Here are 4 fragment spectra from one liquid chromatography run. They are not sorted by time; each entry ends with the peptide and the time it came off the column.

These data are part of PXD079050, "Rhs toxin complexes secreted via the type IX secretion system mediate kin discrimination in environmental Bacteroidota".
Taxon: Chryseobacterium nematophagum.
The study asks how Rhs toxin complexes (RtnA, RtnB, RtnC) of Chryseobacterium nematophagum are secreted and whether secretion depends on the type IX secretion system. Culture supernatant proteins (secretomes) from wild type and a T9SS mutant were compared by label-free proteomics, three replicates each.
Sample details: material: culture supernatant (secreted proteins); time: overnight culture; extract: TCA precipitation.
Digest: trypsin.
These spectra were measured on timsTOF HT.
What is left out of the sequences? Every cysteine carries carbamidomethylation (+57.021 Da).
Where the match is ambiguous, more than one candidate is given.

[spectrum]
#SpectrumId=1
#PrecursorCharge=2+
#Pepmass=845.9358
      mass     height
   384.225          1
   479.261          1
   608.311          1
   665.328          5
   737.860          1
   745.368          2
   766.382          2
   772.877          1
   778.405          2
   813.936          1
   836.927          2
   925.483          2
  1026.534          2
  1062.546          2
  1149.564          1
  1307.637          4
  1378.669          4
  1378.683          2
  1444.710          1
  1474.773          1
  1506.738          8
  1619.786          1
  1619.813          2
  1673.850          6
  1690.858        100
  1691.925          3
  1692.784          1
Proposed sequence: ALQAGTSHFLGQ(deam)NFAK
Confidence in the match: high
Fragment annotation: 384.23 [b4] | 479.26 [y4] | 608.31 [y5] | 665.33 [y6] | 745.37 [y14-NH3^2] | 766.38 [b8] | 772.88 [b15^2] | 778.41 [y7] | 836.93 [prec-H2O^2] | 925.48 [y8] | 1026.53 [b10] | 1062.55 [y9] | 1149.56 [y10] | 1307.64 [y12] | 1378.67 [y13] | 1506.74 [y14] | 1619.81 [y15] | 1690.86 [prec]
Eluted at 34.5 min

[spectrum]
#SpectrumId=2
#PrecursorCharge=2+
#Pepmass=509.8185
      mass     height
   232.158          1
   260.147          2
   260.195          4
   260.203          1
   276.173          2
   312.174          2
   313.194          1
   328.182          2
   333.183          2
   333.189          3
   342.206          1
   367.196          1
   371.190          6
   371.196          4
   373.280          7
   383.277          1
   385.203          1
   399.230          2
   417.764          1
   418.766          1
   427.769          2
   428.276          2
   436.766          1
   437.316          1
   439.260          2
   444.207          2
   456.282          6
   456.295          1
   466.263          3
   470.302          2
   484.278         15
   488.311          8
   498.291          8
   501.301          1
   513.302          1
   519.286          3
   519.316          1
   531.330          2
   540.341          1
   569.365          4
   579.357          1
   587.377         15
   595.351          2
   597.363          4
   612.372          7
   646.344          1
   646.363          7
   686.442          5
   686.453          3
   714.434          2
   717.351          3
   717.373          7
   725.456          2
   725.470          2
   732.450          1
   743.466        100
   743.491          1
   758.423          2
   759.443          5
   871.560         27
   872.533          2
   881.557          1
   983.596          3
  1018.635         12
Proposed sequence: FKGVVDLIK
Confidence in the match: very high
Fragment annotation: 260.20 [y2] | 276.17 [b2] | 333.19 [b3] | 371.20 [int(GVVD)] | 373.28 [y3] | 427.77 [y8-NH3^2] | 436.77 [b8^2] | 470.30 [y4-H2O] | 488.31 [y4] | 501.30 [prec-NH3^2] | 531.33 [b5] | 569.37 [y5-H2O] | 587.38 [y5] | 646.36 [b6] | 686.44 [y6] | 725.46 [y7-H2O] | 743.47 [y7] | 759.44 [b7] | 871.56 [y8] | 872.53 [b8] | 1018.64 [prec]
Eluted at 37.0 min

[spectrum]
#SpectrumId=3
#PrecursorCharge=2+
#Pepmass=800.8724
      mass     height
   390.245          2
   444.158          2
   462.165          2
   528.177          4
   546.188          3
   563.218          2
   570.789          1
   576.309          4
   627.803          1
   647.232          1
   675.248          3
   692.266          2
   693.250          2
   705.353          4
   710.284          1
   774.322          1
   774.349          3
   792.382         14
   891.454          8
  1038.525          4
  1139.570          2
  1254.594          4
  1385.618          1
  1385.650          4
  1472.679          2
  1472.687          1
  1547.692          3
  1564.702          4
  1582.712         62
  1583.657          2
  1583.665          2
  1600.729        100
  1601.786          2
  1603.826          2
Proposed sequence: QSMDTFVSQ(deam)ADKSR
Confidence in the match: very high
Fragment annotation: 390.25 [y3] | 444.16 [b4-H2O] | 462.17 [b4] | 546.19 [b5-NH3] | 563.22 [b5] | 576.31 [y5] | 627.80 [y11^2] | 692.27 [b6-H2O] | 693.25 [b6-NH3] | 705.35 [y6] | 710.28 [b6] | 792.38 [y7] | 891.45 [y8] | 1038.53 [y9] | 1139.57 [y10] | 1254.59 [y11] | 1385.65 [y12] | 1472.68 [y13] | 1600.73 [prec]
Eluted at 29.1 min

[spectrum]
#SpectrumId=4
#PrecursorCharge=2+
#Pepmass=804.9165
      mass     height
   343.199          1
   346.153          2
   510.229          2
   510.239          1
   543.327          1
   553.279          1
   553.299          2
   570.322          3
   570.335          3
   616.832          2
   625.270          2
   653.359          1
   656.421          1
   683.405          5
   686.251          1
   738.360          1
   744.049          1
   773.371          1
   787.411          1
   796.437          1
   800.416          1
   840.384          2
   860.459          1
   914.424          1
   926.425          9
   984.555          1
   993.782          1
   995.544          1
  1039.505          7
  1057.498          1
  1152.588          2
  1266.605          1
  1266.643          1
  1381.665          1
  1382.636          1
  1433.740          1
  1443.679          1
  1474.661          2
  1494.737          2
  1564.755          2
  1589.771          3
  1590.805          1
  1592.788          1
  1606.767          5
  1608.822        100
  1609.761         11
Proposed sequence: KVDNIISTIDYN(deam)GR
Confidence in the match: high
Fragment annotation: 343.20 [b3] | 510.23 [y4] | 553.30 [b5-NH3] | 570.32 [b5] | 625.27 [y5] | 683.41 [b6] | 926.43 [y8] | 984.56 [b9] | 1039.51 [y9] | 1152.59 [y10] | 1266.64 [y11] | 1381.67 [y12] | 1608.82 [prec]
Eluted at 37.0 min